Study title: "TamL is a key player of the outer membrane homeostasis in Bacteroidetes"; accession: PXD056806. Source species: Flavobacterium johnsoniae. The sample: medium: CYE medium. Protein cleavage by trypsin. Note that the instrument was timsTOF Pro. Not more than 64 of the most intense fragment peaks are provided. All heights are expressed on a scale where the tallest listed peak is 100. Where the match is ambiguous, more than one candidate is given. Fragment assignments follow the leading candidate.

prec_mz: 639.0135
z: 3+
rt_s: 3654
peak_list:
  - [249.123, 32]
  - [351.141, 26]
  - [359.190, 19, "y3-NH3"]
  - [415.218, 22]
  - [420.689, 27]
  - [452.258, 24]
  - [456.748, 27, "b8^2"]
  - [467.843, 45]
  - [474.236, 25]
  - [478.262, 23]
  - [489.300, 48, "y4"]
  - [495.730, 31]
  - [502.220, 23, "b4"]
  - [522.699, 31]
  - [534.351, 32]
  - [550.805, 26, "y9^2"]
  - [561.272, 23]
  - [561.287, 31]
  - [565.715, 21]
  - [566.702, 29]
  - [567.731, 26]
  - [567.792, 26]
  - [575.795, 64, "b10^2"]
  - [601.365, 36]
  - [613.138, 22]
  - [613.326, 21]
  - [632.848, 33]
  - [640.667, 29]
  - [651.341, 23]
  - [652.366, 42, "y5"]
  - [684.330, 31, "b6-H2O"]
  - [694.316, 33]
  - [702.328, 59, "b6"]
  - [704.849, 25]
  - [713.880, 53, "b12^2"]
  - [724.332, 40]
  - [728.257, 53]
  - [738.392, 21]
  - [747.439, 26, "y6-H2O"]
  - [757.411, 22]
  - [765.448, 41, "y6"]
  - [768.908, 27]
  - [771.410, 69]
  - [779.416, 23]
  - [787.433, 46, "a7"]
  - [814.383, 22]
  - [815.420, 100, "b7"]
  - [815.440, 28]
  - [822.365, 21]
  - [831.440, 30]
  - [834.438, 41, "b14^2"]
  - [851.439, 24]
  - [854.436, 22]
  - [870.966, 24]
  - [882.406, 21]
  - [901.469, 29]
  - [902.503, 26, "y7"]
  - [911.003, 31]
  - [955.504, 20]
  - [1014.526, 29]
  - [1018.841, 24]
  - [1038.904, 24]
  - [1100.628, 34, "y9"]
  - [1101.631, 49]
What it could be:
  DRTELSIPTHIYLQTK (prob. 0.99)
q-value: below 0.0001
Protein: Thioredoxin-related protein (SAMN05444388_11575, A0A1M5V0N9)
Location: 168-183
Precursor neutral mass: 1914.019 Da
Order not fixed by the main ion series: D1-E4, L5-S6, L13-Q14, T15-K16